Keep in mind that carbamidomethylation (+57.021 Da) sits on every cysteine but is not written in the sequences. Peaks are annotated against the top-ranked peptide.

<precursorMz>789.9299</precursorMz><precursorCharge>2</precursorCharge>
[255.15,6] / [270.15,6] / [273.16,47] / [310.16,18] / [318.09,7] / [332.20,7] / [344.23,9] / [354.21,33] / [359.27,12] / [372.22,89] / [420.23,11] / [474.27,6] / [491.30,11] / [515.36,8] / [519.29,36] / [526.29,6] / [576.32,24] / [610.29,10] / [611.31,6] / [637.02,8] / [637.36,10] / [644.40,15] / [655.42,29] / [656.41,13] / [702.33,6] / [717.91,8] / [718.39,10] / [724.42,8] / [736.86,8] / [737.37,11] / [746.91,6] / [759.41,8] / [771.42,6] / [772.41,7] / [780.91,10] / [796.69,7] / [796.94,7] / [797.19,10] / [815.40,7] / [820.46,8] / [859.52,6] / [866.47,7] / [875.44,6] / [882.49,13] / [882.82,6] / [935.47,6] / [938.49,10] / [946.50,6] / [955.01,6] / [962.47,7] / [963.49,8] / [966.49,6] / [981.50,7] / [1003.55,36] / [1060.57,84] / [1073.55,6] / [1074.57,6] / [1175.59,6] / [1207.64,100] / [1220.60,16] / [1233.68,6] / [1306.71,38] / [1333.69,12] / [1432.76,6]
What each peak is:
| m/z | ion |
|---|---|
| 359.27 | y3 +IVK |
| 515.36 | y5 +GV |
| 644.40 | y6 +E |
| 1003.55 | y9 +PFD |
| 1060.57 | y10 +G |
| 1207.64 | y11 +F |
| 1306.71 | y12 +V |
| 717.91 | y13++ +K |
| 273.16 | b3 +SGK |
| 372.22 | b4 +V |
| 519.29 | b5 +F |
| 576.32 | b6 +G |
| 935.47 | b9 +PFD |
| 1220.60 | b12 +EGV |
| 1333.69 | b13 +I |
| 1432.76 | b14 +V |
| 255.15 | b3-H2O |
| 354.21 | b4-H2O |
| 344.23 | a4 |
| 491.30 | a5 |
Top candidate: SGKVFGPFDEGVIVK
Confidence: high
Other candidates: nothing close
Theoretical neutral mass: 1577.8453 Da | Share of listed intensity explained: 62% | Bonds covered: 10 of 14 | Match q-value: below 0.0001 | Measured neutral mass: 1577.845 Da | Order not fixed by the main ion series: S1-G2, P7-D9, G11-V12

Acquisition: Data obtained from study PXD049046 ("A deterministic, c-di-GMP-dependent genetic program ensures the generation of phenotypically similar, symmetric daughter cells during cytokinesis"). Source species: Myxococcus xanthus. The sample: material: cells; treatment: biotin 100 µM and cephalexin 35 µg/ml; time: 4 h; medium: 1% CTT liquid medium; extract: streptavidin enrichment of biotinylated proteins, on-bead tryptic digest. Protease used: trypsin. Tandem mass spectra were obtained on Orbitrap Exploris 480 by means of HCD fragmentation.